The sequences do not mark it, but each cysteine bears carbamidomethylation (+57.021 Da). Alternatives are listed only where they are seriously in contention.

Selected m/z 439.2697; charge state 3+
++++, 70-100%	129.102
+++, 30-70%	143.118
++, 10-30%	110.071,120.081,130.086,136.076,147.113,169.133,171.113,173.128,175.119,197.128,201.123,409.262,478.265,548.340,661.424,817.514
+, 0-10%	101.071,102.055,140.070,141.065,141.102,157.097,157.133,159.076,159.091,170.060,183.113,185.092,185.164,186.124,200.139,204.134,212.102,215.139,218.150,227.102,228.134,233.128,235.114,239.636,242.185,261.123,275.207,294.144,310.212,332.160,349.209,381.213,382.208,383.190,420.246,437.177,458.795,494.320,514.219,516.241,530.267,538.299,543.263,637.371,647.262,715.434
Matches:
* QTVAVGVIKATTK | 99%
Mods: none | Calculated monoisotopic mass: 1314.7871 Da | Mass error: +0.1 ppm | Intensity explained: 39% | Bond coverage: 7 of 12 | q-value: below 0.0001 | Source protein: Translation elongation factor EF-1 alpha subunit (A0A172E6X5) | Taxon: Phaeodactylum tricornutum
Ions assigned: 147.11 -> y_1; 349.21 -> y_3; 420.25 -> y_4; 548.34 -> y_5; 661.42 -> y_6; 817.51 -> y_8; 409.26 -> y_8 2+; 458.80 -> y_9 2+; 129.10 -> y_1-H2O; 130.09 -> y_1-NH3; 212.10 -> b_2-H2O; 382.21 -> b_4-H2O; 383.19 -> b_4-NH3; 538.30 -> b_6-H2O; 637.37 -> b_7-H2O; 101.07 -> a_1; 228.13 -> internal AVG

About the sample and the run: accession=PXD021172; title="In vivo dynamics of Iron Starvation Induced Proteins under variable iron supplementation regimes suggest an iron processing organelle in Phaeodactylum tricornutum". organism=Phaeodactylum tricornutum. The study follows the in vivo localisation of fluorescently tagged iron starvation induced proteins in the diatom Phaeodactylum tricornutum under different iron sources and iron status. A global proteomic analysis compared iron-deficient cells with iron-deficient cells exposed to the siderophore-analogue gallium-desferrichrome (Ga(III)-DFCH) to identify cellular responses to siderophores. Recorded for this sample: material: cells. enzyme=trypsin. Tandem mass spectra were obtained on Q Exactive Plus.